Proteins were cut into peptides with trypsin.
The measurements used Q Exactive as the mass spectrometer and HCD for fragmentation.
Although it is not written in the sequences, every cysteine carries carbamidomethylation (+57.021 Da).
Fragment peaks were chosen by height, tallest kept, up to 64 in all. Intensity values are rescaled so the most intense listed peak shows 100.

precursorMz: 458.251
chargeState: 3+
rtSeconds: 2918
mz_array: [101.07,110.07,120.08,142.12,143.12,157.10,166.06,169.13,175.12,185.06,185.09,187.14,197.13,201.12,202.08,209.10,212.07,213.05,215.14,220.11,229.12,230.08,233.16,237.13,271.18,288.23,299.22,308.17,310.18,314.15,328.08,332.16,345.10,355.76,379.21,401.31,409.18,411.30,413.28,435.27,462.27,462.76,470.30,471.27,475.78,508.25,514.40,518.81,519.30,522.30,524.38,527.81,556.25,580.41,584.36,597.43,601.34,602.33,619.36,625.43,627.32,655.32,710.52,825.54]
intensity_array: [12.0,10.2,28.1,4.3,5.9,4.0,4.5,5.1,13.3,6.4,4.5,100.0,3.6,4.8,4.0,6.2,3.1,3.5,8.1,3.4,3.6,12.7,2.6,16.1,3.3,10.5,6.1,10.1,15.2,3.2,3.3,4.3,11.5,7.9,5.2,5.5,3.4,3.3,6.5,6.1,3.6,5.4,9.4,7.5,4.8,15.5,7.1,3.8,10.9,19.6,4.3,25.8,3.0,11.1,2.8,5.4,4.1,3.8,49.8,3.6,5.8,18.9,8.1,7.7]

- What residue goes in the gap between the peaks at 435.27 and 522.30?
  Here the gap is 87.03, a match for serine (S) with its residue mass of 87.03.

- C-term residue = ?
  Arginine, written R.

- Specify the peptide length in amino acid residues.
  It contains 12 residues.

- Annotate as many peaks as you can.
  y1 175.12 | y3 435.27 | y4 522.30 | y5 619.36 | y5 2+ 310.18 | b2 237.13 | b3 308.17 | b4 379.21 | b5 508.25 | b6 655.32 | y2-NH3 271.18 | y5-H2O 601.34 | y5-NH3 602.33 | a6 627.32 | internal PSF-H2O 314.15 | internal PSF 332.16 | internal HAAE 409.18 | immonium H 110.07 | immonium F 120.08

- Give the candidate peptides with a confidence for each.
  - VHAAEFVPSFLR	confident

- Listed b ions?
  b2, b3, b4, b5 and b6.

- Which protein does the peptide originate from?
  Eukaryotic peptide chain release factor GTP-binding subunit ERF3B (GSPT2, Q8IYD1), residues 63 to 74 (shared; other genes: 1).

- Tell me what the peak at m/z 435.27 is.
  The ion y3 accounts for m/z 435.27: the last 3 residues (FLR), charge 1+.